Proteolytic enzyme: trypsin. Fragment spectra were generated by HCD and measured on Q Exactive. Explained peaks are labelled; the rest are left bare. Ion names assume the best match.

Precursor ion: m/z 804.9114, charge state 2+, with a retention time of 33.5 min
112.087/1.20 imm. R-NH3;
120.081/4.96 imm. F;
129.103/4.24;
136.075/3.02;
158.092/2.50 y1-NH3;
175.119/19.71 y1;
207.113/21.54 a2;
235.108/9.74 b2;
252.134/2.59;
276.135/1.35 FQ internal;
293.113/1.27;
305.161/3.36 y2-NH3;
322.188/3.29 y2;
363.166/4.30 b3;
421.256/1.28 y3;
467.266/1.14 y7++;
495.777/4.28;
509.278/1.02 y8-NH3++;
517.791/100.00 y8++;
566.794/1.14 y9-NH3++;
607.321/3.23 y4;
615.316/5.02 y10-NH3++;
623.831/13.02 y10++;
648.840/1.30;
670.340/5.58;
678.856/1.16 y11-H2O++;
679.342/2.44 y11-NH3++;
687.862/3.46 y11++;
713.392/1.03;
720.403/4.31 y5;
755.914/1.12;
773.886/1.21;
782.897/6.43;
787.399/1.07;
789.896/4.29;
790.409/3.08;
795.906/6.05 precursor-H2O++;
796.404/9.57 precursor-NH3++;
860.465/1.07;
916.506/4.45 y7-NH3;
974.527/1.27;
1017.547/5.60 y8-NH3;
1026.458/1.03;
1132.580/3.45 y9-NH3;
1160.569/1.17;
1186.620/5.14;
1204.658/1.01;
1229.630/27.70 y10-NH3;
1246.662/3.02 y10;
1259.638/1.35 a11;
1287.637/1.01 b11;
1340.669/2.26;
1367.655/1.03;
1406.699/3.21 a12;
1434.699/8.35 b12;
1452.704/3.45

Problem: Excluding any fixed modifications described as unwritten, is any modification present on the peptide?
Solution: Yes, the peptide is modified: carbamidomethylation on E10.

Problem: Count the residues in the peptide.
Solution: The peptide is 13 residues long.

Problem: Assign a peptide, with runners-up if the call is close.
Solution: SFQPDTGRIE[+57.0215]VFR
Probability correct: 0.90

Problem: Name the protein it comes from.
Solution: Pyruvate carboxylase, mitochondrial (PC, P11498), residues 386 to 398.

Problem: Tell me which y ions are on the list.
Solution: y1, y2, y3, y4, y5, y7, y8, y10 and y11.

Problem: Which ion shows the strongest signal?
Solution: m/z 517.791 is y8++: the last 8 residues (TGRIEVFR), charge 2+.